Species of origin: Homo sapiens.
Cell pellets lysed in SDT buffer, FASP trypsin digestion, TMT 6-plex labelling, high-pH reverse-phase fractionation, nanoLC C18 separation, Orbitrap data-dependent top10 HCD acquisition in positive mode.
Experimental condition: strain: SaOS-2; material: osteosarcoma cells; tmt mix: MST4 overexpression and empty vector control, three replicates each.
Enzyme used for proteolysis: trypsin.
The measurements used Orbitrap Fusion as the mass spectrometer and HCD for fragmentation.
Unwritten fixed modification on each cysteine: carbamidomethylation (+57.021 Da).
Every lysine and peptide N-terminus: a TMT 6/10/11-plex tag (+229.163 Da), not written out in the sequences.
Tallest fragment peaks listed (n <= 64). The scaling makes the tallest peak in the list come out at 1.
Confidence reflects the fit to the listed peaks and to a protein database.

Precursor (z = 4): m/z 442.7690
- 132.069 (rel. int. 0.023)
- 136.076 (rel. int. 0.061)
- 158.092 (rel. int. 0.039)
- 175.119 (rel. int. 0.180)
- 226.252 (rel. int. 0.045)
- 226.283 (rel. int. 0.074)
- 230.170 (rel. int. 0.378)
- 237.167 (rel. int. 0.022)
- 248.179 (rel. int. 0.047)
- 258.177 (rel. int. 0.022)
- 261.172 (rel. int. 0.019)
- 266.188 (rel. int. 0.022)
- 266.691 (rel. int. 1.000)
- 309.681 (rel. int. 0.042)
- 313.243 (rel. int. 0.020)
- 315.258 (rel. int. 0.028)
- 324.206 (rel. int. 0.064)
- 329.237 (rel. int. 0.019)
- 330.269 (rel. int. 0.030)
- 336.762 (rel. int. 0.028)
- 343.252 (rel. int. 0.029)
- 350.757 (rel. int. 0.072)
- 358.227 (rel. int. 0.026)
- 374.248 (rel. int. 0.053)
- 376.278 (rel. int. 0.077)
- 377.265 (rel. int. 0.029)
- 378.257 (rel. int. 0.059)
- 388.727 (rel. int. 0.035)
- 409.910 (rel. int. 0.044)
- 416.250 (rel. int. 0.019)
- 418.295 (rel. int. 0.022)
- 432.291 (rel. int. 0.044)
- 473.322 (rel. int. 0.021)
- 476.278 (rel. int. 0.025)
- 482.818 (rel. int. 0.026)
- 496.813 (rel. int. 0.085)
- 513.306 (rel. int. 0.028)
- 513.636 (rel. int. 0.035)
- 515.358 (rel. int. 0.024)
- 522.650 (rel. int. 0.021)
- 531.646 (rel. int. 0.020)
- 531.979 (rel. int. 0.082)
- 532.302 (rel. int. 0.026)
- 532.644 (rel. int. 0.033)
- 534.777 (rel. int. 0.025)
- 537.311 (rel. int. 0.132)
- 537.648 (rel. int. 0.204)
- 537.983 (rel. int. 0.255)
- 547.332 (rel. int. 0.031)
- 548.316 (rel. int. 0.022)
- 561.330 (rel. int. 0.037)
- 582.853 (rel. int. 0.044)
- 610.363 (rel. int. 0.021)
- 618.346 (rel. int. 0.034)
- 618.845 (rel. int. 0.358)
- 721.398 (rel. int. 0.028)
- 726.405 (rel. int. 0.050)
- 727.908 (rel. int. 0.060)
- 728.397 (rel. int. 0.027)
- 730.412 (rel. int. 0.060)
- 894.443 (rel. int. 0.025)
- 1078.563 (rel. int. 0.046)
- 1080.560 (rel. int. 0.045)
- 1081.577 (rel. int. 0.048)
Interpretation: IKYEEDKR
Estimated confidence: high, 99%
Could also be: nothing close
PTMs: only the fixed ones; Chemical formula: C71[13C]12H137N16[15N]3O22; Explained intensity: 55%; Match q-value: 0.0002; From protein: Nexilin (NEXN, Q0ZGT2); Protein positions: 202-209; Protein's organism: Homo sapiens
Peak assignments:
175.119 → y1 +R
266.691 → y2^2 +K
324.206 → y3^2 +D
388.727 → y4^2 +E
534.777 → y6^2 +YE
343.252 → b1 +I
350.757 → b2^2 +K
432.291 → b3^2 +Y
496.813 → b4^2 +E
561.330 → b5^2 +E
618.845 → b6^2 +D
531.979 → b7^3 +K
158.092 → y1-NH3
515.358 → y2-NH3
258.177 → y2-NH3^2
315.258 → a1
136.076 → immonium Y
230.170 → cleaved tag